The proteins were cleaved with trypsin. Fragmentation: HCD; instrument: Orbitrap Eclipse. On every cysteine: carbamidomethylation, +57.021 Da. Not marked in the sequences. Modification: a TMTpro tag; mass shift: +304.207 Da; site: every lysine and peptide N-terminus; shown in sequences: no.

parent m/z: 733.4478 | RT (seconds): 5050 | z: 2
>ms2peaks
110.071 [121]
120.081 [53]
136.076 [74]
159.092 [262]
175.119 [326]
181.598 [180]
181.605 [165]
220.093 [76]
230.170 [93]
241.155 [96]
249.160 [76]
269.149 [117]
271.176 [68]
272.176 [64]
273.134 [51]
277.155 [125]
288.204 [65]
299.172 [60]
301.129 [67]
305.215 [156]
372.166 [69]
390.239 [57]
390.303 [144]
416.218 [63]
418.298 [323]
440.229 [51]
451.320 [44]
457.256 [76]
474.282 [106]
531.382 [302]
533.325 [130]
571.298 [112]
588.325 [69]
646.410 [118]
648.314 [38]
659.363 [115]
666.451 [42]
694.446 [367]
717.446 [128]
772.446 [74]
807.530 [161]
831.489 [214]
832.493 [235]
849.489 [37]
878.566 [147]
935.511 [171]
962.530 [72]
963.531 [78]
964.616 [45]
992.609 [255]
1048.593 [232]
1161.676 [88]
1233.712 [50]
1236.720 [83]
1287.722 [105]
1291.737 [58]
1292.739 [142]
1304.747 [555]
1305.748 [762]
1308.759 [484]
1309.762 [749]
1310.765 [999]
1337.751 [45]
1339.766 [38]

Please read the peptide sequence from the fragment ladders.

The precursor is at m/z 733.4478, its charge is 2+, and its neutral mass is 1464.881 Da.

With water plus a proton (19.018) as the starting point, the y ladder from the C-terminus reads:
y1 175.119: +156.101 = R
y2 288.204: +113.085 = L/I
y3 474.282: +186.078 = W
y4 588.325: +114.043 = N
y5 659.363: +71.038 = A
y6 772.446: +113.083 = L/I
y7 935.511: +163.065 = Y
y8 1048.593: +113.082 = L/I
Delta (MH+ - last y): 417.30 = L/I with the terminal +304.21

From the N-terminus, the b series, with one proton (1.007) as its origin:
b1 418.298: +417.291 = L/I with the terminal +304.21
b2 531.382: +113.084 = L/I
b3 694.446: +163.064 = Y
b4 807.530: +113.084 = L/I
b5 878.566: +71.036 = A
b6 992.609: +114.043 = N
Gap between the last b ion and the whole peptide (MH+, less water): 455.27 = a gap, left open

The spectrum is assigned to LLYLANWIR, calculated mass 1464.878 Da. The mass differences alone cannot distinguish L from I.

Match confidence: firm
Peak identities: 175.12 (y1), 288.20 (y2), 474.28 (y3), 588.33 (y4), 659.36 (y5), 772.45 (y6), 935.51 (y7), 1048.59 (y8), 418.30 (b1), 531.38 (b2), 694.45 (b3), 807.53 (b4), 878.57 (b5), 992.61 (b6), 271.18 (y2-NH3), 457.26 (y3-NH3), 571.30 (y4-NH3), 390.30 (a1), 666.45 (a3), 964.62 (a6), 299.17 (int(LAN)), 372.17 (int(ANW)), 390.24 (int(LYL)), 136.08 (immonium Y), 159.09 (immonium W), 305.22 (intact tag)